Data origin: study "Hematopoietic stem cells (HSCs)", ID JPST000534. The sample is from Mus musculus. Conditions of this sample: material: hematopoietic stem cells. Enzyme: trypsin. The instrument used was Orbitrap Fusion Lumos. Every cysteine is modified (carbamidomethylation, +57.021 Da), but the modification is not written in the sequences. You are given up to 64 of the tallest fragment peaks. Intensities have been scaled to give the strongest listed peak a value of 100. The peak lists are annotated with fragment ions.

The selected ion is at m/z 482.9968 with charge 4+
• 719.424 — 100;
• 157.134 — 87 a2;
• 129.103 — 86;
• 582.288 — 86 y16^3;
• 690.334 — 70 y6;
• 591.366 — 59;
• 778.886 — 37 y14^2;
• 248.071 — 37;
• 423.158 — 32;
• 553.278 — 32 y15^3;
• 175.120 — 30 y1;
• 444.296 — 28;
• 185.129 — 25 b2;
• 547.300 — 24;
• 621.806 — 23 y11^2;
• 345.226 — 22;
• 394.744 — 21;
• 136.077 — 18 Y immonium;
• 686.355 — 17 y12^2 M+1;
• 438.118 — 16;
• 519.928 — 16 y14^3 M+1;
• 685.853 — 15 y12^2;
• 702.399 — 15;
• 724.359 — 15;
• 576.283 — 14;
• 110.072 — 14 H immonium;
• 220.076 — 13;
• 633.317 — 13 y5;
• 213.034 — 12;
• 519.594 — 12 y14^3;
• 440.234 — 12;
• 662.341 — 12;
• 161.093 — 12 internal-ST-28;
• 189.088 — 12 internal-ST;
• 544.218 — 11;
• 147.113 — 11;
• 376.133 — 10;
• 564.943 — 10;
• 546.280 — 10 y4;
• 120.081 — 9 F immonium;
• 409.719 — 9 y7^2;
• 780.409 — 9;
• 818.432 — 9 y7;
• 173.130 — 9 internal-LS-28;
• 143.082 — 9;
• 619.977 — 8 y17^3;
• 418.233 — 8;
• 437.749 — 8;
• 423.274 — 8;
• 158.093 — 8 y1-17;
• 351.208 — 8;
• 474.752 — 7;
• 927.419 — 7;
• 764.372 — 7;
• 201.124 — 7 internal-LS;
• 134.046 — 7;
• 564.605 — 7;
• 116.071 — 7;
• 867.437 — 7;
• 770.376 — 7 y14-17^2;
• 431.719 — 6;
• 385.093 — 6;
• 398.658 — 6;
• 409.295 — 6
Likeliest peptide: ALSTGEKGFGYKGSSFHR, 99%
Calculated mass: 1927.9541 Da; Mass error: +2.1 ppm; Intensity explained: 46%; Bonds covered: 11 of 17; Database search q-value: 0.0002; Organism: Mus musculus; Measured neutral mass: 1927.958 Da; Order taken from the database: G5-E6, G8-Y11, S15-H17
Likely also present: SCQFVAVR, charge 2, m/z 483.75; its peaks: 248.071: b2, 345.226: y3, 376.133: b3, 444.296: y4, 591.366: y5, 719.424: y6